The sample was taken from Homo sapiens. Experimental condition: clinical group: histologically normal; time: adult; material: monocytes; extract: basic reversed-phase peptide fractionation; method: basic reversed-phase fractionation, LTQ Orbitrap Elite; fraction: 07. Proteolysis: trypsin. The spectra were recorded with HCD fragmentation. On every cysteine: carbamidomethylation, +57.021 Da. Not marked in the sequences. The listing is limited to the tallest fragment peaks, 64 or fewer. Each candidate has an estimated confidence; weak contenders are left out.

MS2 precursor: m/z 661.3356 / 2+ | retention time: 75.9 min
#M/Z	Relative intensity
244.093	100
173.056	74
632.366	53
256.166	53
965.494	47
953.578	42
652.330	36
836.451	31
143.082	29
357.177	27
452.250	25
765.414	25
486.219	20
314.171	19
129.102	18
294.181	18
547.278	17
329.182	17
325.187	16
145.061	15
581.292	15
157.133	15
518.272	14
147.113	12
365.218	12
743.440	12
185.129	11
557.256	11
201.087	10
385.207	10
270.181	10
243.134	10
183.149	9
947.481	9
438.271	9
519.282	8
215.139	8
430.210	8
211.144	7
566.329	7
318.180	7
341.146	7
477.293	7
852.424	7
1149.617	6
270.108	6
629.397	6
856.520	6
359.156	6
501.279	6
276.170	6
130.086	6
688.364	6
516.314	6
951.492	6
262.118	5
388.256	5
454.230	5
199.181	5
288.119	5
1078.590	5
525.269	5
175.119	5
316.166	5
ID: (+43.01)-EAIEAIAESAFK (99%)
Formula: C58H92N14O21 | Precursor error: +0.4 ppm | Explained intensity: 67% | Cleavages seen: 11 of 11 | Taxon: Homo sapiens | Observed mass: 1320.657 Da | Residues whose order the peaks leave open: none
Assignments: [(244.093, "b2"), (173.056, "b1"), (256.166, "internal-AIA"), (965.494, "y9"), (652.330, "y6"), (836.451, "y8"), (357.177, "b3"), (452.250, "y4"), (765.414, "y7"), (486.219, "b4"), (314.171, "internal-AIE"), (129.102, "y1-H2O"), (294.181, "y2"), (329.182, "a3"), (145.061, "a1"), (581.292, "y5"), (157.133, "internal-AI-CO"), (147.113, "y1"), (365.218, "y3"), (185.129, "internal-AI"), (557.256, "b5"), (201.087, "internal-EA"), (385.207, "internal-AIEA"), (243.134, "internal-IE"), (947.481, "y9-H2O"), (215.139, "internal-IE-CO"), (1149.617, "y11"), (270.108, "internal-AES-H2O"), (359.156, "internal-AESA"), (276.170, "y2-H2O"), (130.086, "y1-NH3"), (288.119, "internal-AES")]